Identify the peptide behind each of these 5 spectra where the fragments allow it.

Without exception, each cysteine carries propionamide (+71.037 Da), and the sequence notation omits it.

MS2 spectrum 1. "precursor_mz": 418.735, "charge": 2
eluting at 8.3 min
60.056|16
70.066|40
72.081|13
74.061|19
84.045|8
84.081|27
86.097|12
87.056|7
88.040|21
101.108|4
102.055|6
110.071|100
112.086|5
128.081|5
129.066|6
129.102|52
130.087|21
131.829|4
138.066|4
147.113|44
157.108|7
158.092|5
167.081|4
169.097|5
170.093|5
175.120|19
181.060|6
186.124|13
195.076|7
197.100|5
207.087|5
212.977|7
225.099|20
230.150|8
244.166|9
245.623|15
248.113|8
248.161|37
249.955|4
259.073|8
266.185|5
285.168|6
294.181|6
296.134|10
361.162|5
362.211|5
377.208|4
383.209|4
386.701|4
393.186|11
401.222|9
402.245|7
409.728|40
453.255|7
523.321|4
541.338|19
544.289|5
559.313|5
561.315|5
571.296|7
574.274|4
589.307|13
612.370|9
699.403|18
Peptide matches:
1. HSAPPVTK - 99%
Chemical formula: C37H61N11O11
Matched intensity: 68%
Cleavages seen: 7 of 7
Fragment matches:
mz,ion
70.066,imm. P
72.081,imm. V
74.061,imm. T
84.081,imm. K-NH3
101.108,imm. K
110.071,imm. H
129.102,y1-H2O
130.087,y1-NH3
147.113,y1
169.097,int(AP)
197.100,b4(2+)
207.087,b2-H2O
225.099,b2
230.150,y2-H2O
245.623,b5(2+)
248.161,y2
294.181,int(PPV)
296.134,b3
393.186,b4
409.728,prec-H2O(2+)
523.321,y5-H2O
541.338,y5
561.315,a6
571.296,b6-H2O
589.307,b6
612.370,y6
699.403,y7

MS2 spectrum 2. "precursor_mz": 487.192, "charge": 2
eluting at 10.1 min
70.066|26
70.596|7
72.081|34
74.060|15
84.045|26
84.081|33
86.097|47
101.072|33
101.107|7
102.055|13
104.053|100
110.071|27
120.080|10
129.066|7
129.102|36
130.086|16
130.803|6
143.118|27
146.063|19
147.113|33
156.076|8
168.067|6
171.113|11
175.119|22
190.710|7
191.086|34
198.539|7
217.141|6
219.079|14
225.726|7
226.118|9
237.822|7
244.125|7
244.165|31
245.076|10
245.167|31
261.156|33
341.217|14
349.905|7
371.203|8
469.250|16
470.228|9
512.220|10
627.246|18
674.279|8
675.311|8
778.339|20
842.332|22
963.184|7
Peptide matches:
1. MSQDSMM(ox)K - 55%
2. MSQDSM(ox)MK - 45%
Fragment matches (first sequence):
mz,ion
84.045,imm. Q-NH3
84.081,imm. K-NH3
101.072,imm. Q
101.107,imm. K
104.053,imm. M
129.102,y1-H2O
130.086,y1-NH3
147.113,y1
191.086,a2
219.079,b2
512.220,y4
627.246,y5
778.339,y7-CH4SO
842.332,y7

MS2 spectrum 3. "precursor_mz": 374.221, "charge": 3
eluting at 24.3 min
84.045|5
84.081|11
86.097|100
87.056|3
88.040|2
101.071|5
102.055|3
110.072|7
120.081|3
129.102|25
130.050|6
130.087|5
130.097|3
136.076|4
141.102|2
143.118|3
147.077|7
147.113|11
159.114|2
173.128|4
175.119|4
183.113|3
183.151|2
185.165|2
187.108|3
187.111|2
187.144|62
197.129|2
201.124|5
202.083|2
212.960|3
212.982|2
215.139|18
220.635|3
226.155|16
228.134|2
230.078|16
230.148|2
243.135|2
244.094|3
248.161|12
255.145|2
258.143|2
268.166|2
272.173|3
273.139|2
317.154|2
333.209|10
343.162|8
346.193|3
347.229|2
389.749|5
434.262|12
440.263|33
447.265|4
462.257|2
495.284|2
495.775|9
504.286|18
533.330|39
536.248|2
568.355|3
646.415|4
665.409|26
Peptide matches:
1. INDLPKPAPR - 99%
Chemical formula: C50H85N15O14
Matched intensity: 49%
Cleavages seen: 8 of 9
Fragment matches:
mz,ion
84.081,imm. K-NH3
86.097,imm. L/I
87.056,imm. N
88.040,imm. D
175.119,y1
202.083,int(ND-CO)
220.635,y4(2+)
226.155,int(PK)
228.134,b2
230.078,int(ND)
255.145,y2-NH3
272.173,y2
333.209,y6(2+)
343.162,b3
389.749,y7(2+)
440.263,y4
447.265,y8(2+)
495.284,y9-H2O(2+)
495.775,y9-NH3(2+)
504.286,y9(2+)
568.355,y5
665.409,y6
Likely interfering peptide: TLVSVTK, charge 2, m/z 374.23; its peaks: y1 147.113, b2 215.139, y2 248.161, y3 347.229, y4 434.262, y5 533.330, y6 646.415

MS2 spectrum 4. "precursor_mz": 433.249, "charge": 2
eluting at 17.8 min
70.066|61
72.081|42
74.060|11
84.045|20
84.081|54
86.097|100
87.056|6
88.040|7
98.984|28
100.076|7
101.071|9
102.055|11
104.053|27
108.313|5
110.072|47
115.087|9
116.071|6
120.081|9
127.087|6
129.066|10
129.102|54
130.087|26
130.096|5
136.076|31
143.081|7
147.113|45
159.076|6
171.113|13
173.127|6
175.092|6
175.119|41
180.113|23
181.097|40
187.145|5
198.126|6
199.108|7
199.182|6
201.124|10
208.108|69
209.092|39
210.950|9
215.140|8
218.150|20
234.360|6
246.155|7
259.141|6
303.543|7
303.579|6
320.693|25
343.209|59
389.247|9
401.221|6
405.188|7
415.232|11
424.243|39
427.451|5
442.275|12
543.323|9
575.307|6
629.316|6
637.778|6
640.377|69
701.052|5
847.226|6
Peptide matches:
1. QPPTVPAR - 99%
Chemical formula: C38H64N12O11
Matched intensity: 41%
Cleavages seen: 6 of 7
Fragment matches:
mz,ion
70.066,imm. P
72.081,imm. V
74.060,imm. T
84.045,imm. Q-NH3
101.071,a1
175.119,y1
198.126,a2
208.108,b2-H2O
209.092,b2-NH3
246.155,y2
320.693,y6(2+)
343.209,y3
424.243,prec-H2O(2+)
442.275,y4
543.323,y5
640.377,y6

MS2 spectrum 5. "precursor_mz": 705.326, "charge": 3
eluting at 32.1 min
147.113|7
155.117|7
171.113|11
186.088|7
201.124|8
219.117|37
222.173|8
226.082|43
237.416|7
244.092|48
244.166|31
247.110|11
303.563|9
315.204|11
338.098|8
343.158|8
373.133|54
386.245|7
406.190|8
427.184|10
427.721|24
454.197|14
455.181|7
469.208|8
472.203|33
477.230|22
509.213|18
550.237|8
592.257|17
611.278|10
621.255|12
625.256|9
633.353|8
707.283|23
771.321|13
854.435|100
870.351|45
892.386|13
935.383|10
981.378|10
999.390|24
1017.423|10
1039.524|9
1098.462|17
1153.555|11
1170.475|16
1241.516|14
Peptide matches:
1. (ac)-SNEVETSATNGQPDQQAAPK - 99%
Chemical formula: C85H136N26O37
Matched intensity: 52%
Cleavages seen: 10 of 19
Fragment matches:
mz,ion
147.113,y1
186.088,int(GQ)
226.082,b2-H2O
244.092,b2
244.166,y2
315.204,y3
343.158,int(NEV)
373.133,b3
386.245,y4
427.721,y8(2+)
454.197,b4-H2O
455.181,b4-NH3
472.203,b4
611.278,int(PDQQAA)
771.321,b7-H2O
854.435,y8
1039.524,y10
1153.555,y11
Likely interfering peptide: M(ox)VNNGHSFNVEYDDSQDK, charge 3, m/z 705.63; its peaks: b2 247.110, y4 477.230, y5 592.257, y6 707.283, y7 870.351, y8 999.390, b9 1017.423, y9 1098.462

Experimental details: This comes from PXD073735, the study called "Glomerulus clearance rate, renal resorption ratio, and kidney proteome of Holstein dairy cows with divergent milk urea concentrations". Sample source (organism): Bos taurus. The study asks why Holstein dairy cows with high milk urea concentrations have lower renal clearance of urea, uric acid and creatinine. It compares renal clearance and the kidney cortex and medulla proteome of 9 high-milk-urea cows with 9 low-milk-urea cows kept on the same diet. Conditions of this sample: strain: German Holstein; material: kidney cortex and medulla; medium: total mixed ration, 15% crude protein. Peptides were generated by digestion with trypsin. Data were collected on Q Exactive HF.